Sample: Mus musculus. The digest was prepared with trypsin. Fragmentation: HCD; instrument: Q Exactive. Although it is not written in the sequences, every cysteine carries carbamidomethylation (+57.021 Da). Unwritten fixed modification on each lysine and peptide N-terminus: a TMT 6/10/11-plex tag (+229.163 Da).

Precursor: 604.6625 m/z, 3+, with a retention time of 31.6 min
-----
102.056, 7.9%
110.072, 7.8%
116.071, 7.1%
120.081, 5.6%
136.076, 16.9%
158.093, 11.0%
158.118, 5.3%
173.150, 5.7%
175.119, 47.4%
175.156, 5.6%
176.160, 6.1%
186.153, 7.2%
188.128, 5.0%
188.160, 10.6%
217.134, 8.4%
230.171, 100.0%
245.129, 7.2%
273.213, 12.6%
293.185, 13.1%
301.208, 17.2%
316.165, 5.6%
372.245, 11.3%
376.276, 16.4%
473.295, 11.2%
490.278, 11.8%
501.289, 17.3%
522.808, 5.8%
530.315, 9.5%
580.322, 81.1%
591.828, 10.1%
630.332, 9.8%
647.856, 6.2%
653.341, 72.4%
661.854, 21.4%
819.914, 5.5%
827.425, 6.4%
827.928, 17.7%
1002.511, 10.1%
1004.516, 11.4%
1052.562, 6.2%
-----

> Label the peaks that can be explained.
102.056 imm. E; 120.081 imm. F; 136.076 imm. Y; 158.093 y1-NH3; 175.119 y1; 217.134 internal PF-CO; 230.171 tag ion; 245.129 internal PF; 273.213 a1; 301.208 b1; 316.165 internal PFA; 372.245 b2; 473.295 a3; 490.278 y4; 501.289 b3; 522.808 b6 2+; 530.315 internal GKD; 580.322 b7 2+; 591.828 y8 2+; 630.332 b4; 653.341 y5; 661.854 b8 2+

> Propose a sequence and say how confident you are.
AAEEGKDYPFAR (almost certain)